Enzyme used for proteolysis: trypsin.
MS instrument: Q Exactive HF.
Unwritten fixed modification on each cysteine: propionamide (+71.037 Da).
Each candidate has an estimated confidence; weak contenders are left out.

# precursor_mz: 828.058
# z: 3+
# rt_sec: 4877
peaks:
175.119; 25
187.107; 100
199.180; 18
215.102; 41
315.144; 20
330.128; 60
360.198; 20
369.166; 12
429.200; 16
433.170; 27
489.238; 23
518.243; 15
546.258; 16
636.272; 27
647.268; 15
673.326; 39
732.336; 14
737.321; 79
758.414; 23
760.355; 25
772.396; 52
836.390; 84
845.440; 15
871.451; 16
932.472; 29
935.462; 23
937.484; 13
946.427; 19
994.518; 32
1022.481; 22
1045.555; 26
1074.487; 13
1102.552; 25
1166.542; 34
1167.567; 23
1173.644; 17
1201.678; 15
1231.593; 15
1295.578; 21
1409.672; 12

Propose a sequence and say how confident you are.
1. DVDVW(diox)LWQLEGSSVVTM(ox)EGQR [fairly high, 90%]

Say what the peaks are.
175.119	y1
187.107	a2
215.102	b2
315.144	WQ internal
330.128	b3
360.198	y3
369.166	y6^2
429.200	b4
433.170	DVW(diox) internal
489.238	y4
546.258	y10-H2O^2
636.272	y5
647.268	b5
673.326	y6-CH4SO
737.321	y6
760.355	b6
772.396	y7-CH4SO
836.390	y7
935.462	y8
946.427	b7
1022.481	y9
1074.487	b8
1102.552	y11-CH4SO
1166.542	y11
1231.593	y12-CH4SO
1295.578	y12

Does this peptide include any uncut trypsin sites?
There are none.